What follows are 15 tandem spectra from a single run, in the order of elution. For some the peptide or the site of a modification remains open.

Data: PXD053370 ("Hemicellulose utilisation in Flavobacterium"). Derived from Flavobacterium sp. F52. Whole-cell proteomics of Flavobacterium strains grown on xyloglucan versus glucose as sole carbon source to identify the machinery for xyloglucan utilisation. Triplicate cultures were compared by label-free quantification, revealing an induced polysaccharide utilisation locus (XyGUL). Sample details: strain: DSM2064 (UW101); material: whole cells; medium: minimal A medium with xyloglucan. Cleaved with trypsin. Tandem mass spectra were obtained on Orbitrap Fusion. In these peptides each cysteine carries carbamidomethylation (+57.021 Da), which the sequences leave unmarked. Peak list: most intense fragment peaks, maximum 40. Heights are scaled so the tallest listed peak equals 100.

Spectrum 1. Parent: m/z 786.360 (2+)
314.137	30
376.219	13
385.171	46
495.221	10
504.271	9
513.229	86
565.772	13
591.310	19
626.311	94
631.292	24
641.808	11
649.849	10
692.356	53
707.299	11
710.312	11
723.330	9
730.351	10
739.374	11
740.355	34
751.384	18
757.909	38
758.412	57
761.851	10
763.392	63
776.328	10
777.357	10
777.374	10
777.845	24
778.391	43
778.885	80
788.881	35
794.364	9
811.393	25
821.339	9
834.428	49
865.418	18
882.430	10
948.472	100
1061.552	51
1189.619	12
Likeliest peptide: YFMHQNPHNLDR
Confidence: good
Formula: C69H98N22O19S; Theoretical neutral mass: 1570.7099 Da; Residues the ladder does not order: Y1-F2, H4-Q5, P7-R12
Labelled peaks: y9 2+ 565.772, y10 2+ 631.292, b5 707.299, y6 751.384, precursor-H2O 2+ 777.357, precursor-NH3 2+ 777.845, b6 821.339, y7 865.418

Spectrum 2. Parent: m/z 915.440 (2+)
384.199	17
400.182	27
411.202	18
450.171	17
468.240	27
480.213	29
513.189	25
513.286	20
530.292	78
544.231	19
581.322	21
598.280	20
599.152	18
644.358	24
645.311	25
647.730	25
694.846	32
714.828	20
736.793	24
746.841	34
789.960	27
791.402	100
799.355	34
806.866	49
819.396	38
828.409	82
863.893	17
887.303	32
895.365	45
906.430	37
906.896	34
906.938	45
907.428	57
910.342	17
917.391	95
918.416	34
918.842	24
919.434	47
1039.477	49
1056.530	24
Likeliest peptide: SSNKLDEAGHPINYER
Confidence: good
Formula: C77H120N24O28; Theoretical neutral mass: 1828.8704 Da; Residues the ladder does not order: N3-L5, D6-H10, P11-R16
Labelled peaks: b4-NH3 400.182, b5 530.292, y6 791.402, y14 2+ 828.409, precursor-H2O 2+ 906.430, precursor-H2O 2+ iso1 906.938, b10 1039.477

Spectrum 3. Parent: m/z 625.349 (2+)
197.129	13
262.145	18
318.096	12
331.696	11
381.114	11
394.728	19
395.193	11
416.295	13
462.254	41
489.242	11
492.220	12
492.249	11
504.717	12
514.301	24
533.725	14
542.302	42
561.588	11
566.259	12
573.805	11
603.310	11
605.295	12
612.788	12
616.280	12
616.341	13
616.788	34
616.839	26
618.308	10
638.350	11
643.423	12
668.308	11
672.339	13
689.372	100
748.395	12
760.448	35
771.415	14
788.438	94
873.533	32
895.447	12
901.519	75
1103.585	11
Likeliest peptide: RNATVFVISDK
Confidence: firm
Formula: C55H92N16O17; Theoretical neutral mass: 1248.6826 Da; Residues the ladder does not order: R1-V5, S9-D10
Labelled peaks: b7 2+ 394.728, y4 462.254, b5 542.302, precursor-H2O 2+ 616.341, precursor-NH3 2+ 616.839, b6-NH3 672.339, b6 689.372, a7 760.448, b7-NH3 771.415, b7 788.438, a8 873.533, b8 901.519, b10 1103.585

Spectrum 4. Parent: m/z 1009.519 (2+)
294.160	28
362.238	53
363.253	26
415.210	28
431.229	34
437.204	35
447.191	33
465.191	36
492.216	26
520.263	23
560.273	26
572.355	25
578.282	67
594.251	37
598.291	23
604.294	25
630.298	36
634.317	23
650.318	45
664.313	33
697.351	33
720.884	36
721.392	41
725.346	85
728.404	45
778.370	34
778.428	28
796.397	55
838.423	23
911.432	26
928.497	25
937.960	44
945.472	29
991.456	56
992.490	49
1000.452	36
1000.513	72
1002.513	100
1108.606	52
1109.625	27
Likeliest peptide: YATEIFANPANVHEVSKK
Confidence: good
Formula: C91H140N24O28; Theoretical neutral mass: 2017.0269 Da; Residues the ladder does not order: Y1-E4, P9-V15, S16-K18
Labelled peaks: y3 362.238, a4 437.204, b4-H2O 447.191, b4 465.191, b5-H2O 560.273, b5 578.282, a6 697.351, y13 2+ 720.884, y13 2+ iso1 721.392, b6 725.346, b7-H2O 778.370, b7 796.397, precursor-H2O 2+ 1000.513, y10 1108.606

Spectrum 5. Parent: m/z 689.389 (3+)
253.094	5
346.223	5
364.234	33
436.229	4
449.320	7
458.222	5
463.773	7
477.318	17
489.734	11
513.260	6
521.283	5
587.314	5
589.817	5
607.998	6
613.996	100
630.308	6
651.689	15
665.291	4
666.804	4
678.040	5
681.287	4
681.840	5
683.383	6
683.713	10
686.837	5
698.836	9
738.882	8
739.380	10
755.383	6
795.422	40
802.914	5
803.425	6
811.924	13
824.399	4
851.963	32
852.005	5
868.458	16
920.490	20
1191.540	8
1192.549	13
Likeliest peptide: LLHIINNAHDHVSSALIAK
Confidence: good
Formula: C92H152N28O26; Theoretical neutral mass: 2065.1433 Da; Residues the ladder does not order: N6-A15, I17-K19
Labelled peaks: int HD 253.094, b3-H2O 346.223, b3 364.234, a4 449.320, b4 477.318, y17 3+ 613.996, y18 3+ 651.689, precursor-H2O 3+ 683.383, precursor-NH3 3+ 683.713, y14 2+ 738.882, y14 2+ iso1 739.380, y15 2+ 795.422, b15-H2O 2+ 802.914, b15 2+ 811.924, y16 2+ 851.963, b16 2+ 868.458, y17 2+ 920.490

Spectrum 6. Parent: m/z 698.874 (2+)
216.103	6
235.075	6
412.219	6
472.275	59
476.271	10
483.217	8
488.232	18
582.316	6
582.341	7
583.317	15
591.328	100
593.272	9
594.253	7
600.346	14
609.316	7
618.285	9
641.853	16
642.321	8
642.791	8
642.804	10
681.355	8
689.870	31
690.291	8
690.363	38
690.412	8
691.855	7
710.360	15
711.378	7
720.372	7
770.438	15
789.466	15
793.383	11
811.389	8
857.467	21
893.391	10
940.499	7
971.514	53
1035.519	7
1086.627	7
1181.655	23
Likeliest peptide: NTPLNSGIQPDLK
Confidence: firm
Formula: C60H101N17O21; Theoretical neutral mass: 1395.7358 Da; Residues the ladder does not order: P3-L4, G7-Q9, P10-K13
Labelled peaks: int PLNS 412.219, y4 472.275, y11 2+ 591.328, y12 2+ 641.853, precursor-H2O 2+ 689.870, precursor-NH3 2+ 690.363, y7 770.438, y8 857.467, y9 971.514, y11 1181.655

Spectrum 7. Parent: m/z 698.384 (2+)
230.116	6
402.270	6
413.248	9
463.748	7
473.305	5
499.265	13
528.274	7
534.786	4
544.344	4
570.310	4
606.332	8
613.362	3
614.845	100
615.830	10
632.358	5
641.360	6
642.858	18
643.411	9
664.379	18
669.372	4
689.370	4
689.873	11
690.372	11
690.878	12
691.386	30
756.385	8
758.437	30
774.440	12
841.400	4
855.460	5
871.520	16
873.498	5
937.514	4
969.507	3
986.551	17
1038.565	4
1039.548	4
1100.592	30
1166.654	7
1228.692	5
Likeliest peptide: LRLEVYYTKPN
Confidence: good
Formula: C65H102N16O18; Theoretical neutral mass: 1394.7558 Da; Residues the ladder does not order: L1-Y6
Labelled peaks: y2 230.116, b10 2+ 632.358, precursor-H2O 2+ 689.370, precursor-NH3 2+ 689.873, precursor-NH3 2+ iso1 690.372, precursor-NH3 2+ iso2 690.878, b6 774.440, b7 937.514, b8 1038.565, b9 1166.654

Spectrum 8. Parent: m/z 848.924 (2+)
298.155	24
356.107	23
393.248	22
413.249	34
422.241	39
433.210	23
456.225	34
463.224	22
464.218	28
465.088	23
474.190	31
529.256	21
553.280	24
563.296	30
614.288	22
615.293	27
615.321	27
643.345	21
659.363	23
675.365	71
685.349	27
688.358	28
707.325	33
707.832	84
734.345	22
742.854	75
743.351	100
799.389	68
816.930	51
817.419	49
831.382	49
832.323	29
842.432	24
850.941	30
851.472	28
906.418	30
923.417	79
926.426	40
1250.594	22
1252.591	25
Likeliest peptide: VLAYDIVENEEM[Oxidation]KK
Confidence: firm
Formula: C74H121N17O26S; Theoretical neutral mass: 1695.8389 Da; Residues the ladder does not order: D5-I6, E8-E11, M12-K14
Labelled peaks: y3 422.241, b6 675.365, y11 2+ 707.325, y12-NH3 2+ 734.345, y12 2+ 742.854, y12 2+ iso1 743.351, y13 2+ 799.389, precursor-CH4SO 2+ 816.930, y7 923.417, y10 1250.594

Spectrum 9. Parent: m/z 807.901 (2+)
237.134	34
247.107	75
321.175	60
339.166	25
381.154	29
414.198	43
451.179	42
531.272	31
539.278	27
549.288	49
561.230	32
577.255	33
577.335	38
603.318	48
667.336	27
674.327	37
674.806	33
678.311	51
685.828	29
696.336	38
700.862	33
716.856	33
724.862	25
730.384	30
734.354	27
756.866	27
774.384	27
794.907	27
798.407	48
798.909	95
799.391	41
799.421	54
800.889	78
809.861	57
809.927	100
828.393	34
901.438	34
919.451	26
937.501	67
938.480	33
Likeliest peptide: YTADQVQIFDLSSK
Confidence: good
Formula: C72H111N17O25; Theoretical neutral mass: 1613.7937 Da; Residues the ladder does not order: Y1-D4, Q5-V6, Q7-I8, D10-L11, S12-K14
Labelled peaks: b2-H2O 247.107, y3 321.175, int ADQV 414.198, b4 451.179, y5-H2O 531.272, y5 549.288, b5-H2O 561.230, y12-NH3 2+ 667.336, b6 678.311, precursor-H2O 2+ 798.909, precursor-NH3 2+ 799.391, b8-H2O 901.438, b8 919.451, y8 937.501

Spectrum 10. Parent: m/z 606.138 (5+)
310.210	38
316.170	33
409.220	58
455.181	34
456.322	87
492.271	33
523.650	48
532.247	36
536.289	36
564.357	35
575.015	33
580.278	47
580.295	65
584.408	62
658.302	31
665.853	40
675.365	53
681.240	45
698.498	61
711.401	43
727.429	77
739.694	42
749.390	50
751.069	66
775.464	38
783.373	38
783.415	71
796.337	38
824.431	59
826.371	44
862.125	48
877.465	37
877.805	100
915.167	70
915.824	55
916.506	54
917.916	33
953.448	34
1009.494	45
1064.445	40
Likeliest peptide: IAVLGLNPHCGDGGVIGKEDDLVLKPVLK
Confidence: tentative
Labelled peaks: int PVL 310.210, y4 456.322, y16 3+ 575.015, y5 584.408, y13 2+ 727.429, y14-NH3 2+ 775.464, y25 3+ 877.465, y25 3+ iso1 877.805, y26 3+ 915.167

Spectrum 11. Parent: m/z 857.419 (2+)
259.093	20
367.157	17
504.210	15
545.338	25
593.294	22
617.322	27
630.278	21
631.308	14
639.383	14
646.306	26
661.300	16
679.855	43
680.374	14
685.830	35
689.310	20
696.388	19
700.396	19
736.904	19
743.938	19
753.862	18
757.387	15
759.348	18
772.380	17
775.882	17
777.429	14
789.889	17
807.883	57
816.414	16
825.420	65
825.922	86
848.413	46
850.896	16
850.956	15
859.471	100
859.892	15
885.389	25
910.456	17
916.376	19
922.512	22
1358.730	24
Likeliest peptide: VPFLDKEFM[Oxidation]DVAMR
Confidence: fair
Runners-up: VPFLDKEFMDVAM[Oxidation]R [speculative]
Labelled peaks for the first candidate: y11 2+ 685.830, b6 700.396, y12 2+ 759.348, y13-CH4SO 2+ 775.882, y13 2+ 807.883, precursor-CH4SO 2+ 825.420, precursor-CH4SO 2+ iso1 825.922, precursor-H2O 2+ 848.413, y7 885.389

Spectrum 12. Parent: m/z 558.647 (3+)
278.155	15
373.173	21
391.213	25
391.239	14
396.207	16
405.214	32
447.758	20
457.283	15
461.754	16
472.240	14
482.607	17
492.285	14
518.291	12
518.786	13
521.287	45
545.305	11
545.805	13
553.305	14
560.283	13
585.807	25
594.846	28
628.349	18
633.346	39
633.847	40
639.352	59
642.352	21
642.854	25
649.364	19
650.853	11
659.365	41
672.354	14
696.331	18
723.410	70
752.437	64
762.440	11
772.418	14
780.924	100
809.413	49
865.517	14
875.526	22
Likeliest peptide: IDKEVSHIIFTIMK
Confidence: firm
Formula: C77H128N18O21S; Theoretical neutral mass: 1672.9222 Da; Residues the ladder does not order: M13-K14
Labelled peaks: y2 278.155, int DKE 373.173, y3 391.239, b7-H2O 2+ 396.207, b7 2+ 405.214, b8 2+ 461.754, int DKEV 472.240, y12 3+ 482.607, y4 492.285, b9 2+ 518.291, y9 2+ 545.305, y9 2+ iso1 545.805, y10 2+ 594.846, b11-H2O 2+ 633.346, b11-NH3 2+ 633.847, y5 639.352, b11 2+ 642.352, b11 2+ iso1 642.854, y11-NH3 2+ 650.853, y11 2+ 659.365, b6 672.354, y12 2+ 723.410, y6 752.437, y13-NH3 2+ 772.418, y13 2+ 780.924, b7 809.413, y7 865.517

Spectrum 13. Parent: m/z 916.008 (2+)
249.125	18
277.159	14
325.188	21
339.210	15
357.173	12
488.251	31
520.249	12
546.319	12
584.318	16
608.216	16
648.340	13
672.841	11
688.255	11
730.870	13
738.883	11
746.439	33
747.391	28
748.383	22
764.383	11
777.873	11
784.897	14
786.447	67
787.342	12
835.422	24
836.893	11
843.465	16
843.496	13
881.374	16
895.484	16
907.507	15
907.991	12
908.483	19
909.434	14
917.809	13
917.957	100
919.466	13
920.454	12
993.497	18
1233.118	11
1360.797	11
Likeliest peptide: MKPNLYPLQFEPILK
Confidence: good
Formula: C88H139N19O21S; Theoretical neutral mass: 1830.0114 Da; Residues the ladder does not order: M1-K2, P3-N4, P7-Q9, F10-K15
Labelled peaks: int PNL 325.188, int PNLY 488.251, b5 584.318, b11-NH3 2+ 672.841, y6 746.439, b6 747.391, y13 2+ 786.447, precursor-NH3 2+ 907.507, y11 1360.797

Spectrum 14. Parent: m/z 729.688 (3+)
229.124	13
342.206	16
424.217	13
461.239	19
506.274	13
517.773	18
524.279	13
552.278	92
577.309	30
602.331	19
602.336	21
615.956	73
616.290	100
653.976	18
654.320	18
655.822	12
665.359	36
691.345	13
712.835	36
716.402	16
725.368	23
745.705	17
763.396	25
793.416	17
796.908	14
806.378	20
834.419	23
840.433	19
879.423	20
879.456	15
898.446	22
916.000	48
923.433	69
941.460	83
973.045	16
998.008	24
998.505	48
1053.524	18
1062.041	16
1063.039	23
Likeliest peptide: DLLPHIDKDDFDWASLMR
Confidence: good
Formula: C98H147N25O30S; Theoretical neutral mass: 2186.0466 Da; Residues the ladder does not order: P4-H5, I6-D9, D10-D12, S15-L16, M17-R18
Labelled peaks: b3 342.206, y4 506.274, b9 2+ 524.279, y5 577.309, y15 3+ 615.956, y15 3+ iso1 616.290, y17 3+ 691.345, b12 2+ 712.835, y6 763.396, y13 2+ 806.378, y15 2+ 923.433, b16 2+ 941.460

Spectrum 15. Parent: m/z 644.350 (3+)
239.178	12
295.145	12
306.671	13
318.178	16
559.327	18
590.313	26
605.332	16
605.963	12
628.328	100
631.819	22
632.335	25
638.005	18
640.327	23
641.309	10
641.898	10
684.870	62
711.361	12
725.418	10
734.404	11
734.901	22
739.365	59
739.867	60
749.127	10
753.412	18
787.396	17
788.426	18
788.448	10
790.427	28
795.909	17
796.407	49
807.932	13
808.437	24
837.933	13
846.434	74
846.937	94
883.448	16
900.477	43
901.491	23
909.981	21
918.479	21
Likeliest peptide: IPSINDIFIQTVTENKV
Confidence: good
Formula: C87H143N21O28; Theoretical neutral mass: 1930.0411 Da; Residues the ladder does not order: I1-D6, T11-V12, T13-V17
Labelled peaks: y5 590.313, b6 640.327, a7 725.418, b7 753.412, y7 790.427, y14-H2O 2+ 808.437, b8-NH3 883.448, b8 900.477, y8 918.479